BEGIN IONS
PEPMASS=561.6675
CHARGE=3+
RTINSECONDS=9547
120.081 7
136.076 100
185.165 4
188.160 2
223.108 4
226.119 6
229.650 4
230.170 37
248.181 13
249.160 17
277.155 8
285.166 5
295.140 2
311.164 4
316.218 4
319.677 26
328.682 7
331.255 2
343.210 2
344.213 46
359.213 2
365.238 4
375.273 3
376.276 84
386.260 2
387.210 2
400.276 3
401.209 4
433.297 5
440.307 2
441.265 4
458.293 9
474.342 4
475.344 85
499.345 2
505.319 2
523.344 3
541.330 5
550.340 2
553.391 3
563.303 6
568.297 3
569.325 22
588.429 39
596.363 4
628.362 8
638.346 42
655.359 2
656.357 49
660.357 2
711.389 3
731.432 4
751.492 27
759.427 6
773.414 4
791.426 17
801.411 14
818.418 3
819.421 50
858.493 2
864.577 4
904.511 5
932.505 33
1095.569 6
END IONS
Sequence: (+229.16)-NPQSYLYLVK(+229.16) - 0.99
PTMs: a TMT 6/10/11-plex tag on the N-terminus and a TMT 6/10/11-plex tag on K10
Formula: C74[13C]8H129N15[15N]2O20
Calculated monoisotopic mass: 1681.9809 Da
Error: -0.1 ppm
Explained intensity: 80%
Cleavages seen: 9 of 9
Species: Homo sapiens
Precursor neutral mass: 1681.981 Da
Order not shown by the fragments: none
Fragment assignments:
136.076	imm(Y)
226.119	int PQ
230.170	whole tag
249.160	int YL-CO
277.155	int YL
316.218	a1
344.213	b1
376.276	y1
441.265	b2
475.344	y2
541.330	a3
569.325	b3
588.429	y3
628.362	a4
638.346	b4-H2O
656.357	b4
751.492	y4
791.426	a5
801.411	b5-H2O
819.421	b5
864.577	y5
904.511	a6
932.505	b6
1095.569	b7

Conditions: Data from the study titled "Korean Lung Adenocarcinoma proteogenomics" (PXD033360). The sample was prepared from Homo sapiens. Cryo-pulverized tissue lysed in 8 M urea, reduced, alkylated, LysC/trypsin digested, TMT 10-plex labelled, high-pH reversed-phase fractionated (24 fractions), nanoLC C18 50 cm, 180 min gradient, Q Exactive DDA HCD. The sample: material: lung tissue; clinical group: never-smoker lung adenocarcinoma without EGFR or ALK alteration; extract: tryptic peptides, high-pH reversed-phase fraction, global proteome; fraction: 22. Digestion was done with trypsin. The fragmentation method was HCD, and the measurements were made on Q Exactive.